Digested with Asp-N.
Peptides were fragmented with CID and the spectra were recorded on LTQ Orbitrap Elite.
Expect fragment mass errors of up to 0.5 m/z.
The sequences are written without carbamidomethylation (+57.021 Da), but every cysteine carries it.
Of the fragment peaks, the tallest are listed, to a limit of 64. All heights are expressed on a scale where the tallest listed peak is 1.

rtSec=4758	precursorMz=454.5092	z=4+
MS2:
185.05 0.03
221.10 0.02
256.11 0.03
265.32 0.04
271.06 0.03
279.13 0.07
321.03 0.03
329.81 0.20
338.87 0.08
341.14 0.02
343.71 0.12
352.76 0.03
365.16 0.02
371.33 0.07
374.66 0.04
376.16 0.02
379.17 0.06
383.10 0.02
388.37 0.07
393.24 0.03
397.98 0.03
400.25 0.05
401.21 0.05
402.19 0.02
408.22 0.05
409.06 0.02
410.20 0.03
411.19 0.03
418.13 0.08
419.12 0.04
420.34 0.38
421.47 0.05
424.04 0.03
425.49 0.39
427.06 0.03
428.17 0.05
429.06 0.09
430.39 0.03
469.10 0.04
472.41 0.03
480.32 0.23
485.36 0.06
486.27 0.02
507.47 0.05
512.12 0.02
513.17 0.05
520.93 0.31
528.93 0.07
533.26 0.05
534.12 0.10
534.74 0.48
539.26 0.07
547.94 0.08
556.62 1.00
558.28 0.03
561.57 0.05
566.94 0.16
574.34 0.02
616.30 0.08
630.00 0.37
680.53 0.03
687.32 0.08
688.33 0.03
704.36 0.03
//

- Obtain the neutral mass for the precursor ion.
  A neutral mass of 1814.008 Da follows from (m/z − 1.00728) × 4.

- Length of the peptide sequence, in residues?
  16 residues.

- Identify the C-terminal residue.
  Lysine (K).

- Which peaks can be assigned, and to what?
  520.93	y9(2+)
556.62	y10(2+)
630.00	y11(2+)
420.34	y11(3+)
704.36	b6
343.71	b6-18(2+)

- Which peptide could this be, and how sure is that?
  1. DRALTFAANLQKELPK	very high

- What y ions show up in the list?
  y9, y10 and y11.

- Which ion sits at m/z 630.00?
  The peak at m/z 630.00 comes from y11(2+), that is, the last 11 residues (FAANLQKELPK), charge 2+.

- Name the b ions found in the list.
  b6.

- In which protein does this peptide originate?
  Probable serine hydroxymethyltransferase, cytosolic (SPAC24C9.12c, O13972), residues 411 to 426.